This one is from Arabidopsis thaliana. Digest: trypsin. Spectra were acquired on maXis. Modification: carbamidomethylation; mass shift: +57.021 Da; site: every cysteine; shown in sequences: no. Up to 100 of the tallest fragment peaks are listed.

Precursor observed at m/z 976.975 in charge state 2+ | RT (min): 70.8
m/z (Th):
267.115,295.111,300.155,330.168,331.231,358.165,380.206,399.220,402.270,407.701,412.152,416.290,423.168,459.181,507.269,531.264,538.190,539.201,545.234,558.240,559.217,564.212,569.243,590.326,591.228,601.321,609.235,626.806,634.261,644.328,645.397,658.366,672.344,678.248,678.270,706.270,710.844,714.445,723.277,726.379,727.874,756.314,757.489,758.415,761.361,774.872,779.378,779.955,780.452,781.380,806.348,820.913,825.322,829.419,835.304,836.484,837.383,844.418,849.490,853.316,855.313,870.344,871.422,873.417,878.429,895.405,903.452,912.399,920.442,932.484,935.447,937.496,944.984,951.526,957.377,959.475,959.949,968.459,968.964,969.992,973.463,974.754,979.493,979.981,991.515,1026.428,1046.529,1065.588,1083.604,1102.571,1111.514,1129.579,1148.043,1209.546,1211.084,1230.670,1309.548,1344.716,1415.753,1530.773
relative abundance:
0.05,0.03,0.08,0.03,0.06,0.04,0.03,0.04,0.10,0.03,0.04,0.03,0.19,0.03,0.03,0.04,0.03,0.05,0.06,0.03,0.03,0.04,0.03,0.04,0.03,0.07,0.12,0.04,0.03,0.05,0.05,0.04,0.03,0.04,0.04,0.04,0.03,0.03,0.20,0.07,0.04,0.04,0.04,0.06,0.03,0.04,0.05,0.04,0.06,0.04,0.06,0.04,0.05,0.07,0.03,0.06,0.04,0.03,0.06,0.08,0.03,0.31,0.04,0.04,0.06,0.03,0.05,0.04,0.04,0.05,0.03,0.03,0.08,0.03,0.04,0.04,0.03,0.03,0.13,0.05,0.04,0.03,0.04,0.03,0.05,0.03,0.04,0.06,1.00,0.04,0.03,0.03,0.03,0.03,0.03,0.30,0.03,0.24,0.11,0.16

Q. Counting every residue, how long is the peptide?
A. Number of residues: 17.

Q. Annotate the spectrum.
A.
| m/z | ion |
|---|---|
| 331.231 | y3 |
| 402.270 | y4 |
| 757.489 | y7 |
| 1083.604 | y10 |
| 1230.670 | y11 |
| 1344.716 | y12 |
| 1415.753 | y13 |
| 1530.773 | y14 |
| 903.452 | y16²⁺ |
| 295.111 | b2 |
| 423.168 | b3 |
| 538.190 | b4 |
| 609.235 | b5 |
| 723.277 | b6 |
| 870.344 | b7 |
| 1309.548 | b11 |
| 1065.588 | y10-H2O |
| 820.913 | y15-H2O²⁺ |
| 545.234 | b5-CH4SO |
| 591.228 | b5-H2O |
| 806.348 | b7-CH4SO |
| 853.316 | b7-NH3 |
| 267.115 | a2 |
| 968.459 | precursor-NH3²⁺ |

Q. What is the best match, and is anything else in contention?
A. M(ox)FQDANFPDNILEAIAK
Reliability: 99%
Alternative assignments: none close

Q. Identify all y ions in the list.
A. y3, y4, y7, y10, y11, y12, y13, y14 and y16.

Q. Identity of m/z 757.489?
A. m/z 757.489 corresponds to y7, i.e. the last 7 residues (ILEAIAK), charge 1+.